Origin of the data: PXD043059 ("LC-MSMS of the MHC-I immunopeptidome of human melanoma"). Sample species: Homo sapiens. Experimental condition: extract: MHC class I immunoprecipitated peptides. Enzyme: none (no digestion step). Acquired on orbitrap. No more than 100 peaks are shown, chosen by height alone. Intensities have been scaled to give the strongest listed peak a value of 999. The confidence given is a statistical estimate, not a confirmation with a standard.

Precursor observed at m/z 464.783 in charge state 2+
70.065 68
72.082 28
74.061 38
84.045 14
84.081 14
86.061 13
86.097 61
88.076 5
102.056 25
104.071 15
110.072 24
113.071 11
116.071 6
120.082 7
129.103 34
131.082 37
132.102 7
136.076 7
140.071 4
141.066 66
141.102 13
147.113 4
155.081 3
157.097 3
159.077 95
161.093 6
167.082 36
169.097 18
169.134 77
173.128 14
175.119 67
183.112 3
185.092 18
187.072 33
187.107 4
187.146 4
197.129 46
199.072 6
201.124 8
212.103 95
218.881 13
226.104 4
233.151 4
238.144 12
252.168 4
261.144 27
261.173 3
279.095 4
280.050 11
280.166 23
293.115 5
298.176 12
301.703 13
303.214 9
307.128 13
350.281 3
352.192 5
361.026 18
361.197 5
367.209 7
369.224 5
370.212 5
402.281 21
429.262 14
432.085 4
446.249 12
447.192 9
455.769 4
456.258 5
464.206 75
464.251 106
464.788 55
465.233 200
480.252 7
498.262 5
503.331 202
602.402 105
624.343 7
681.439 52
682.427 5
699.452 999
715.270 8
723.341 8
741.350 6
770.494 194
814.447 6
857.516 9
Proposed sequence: ASAPVTVKR
Confidence: very high
Elemental formula: C40H73N13O12; Calculated monoisotopic mass: 927.5502 Da; Bond coverage: 8 of 8; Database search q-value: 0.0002; Species: Homo sapiens; Order not fixed by the main ion series: none
Fragment annotation:
699.452,y6
503.331,y4
770.494,y7
602.402,y5
212.103,b3-H2O
159.077,b2
169.134,int PV-CO
70.065,immonium P
175.119,y1
141.066,b2-H2O
681.439,y6-H2O
197.129,int PV
74.061,immonium T
131.082,a2
72.082,immonium V
280.166,int PVT-H2O
402.281,y3
169.097,int AP
429.262,y8^2
84.081,immonium K-NH3
173.128,int VT-CO
141.102,int AP-CO
301.703,y5^2
298.176,int PVT
857.516,y8
303.214,y2
201.124,int VT
682.427,y6-NH3
252.168,y4^2
183.112,int VT-H2O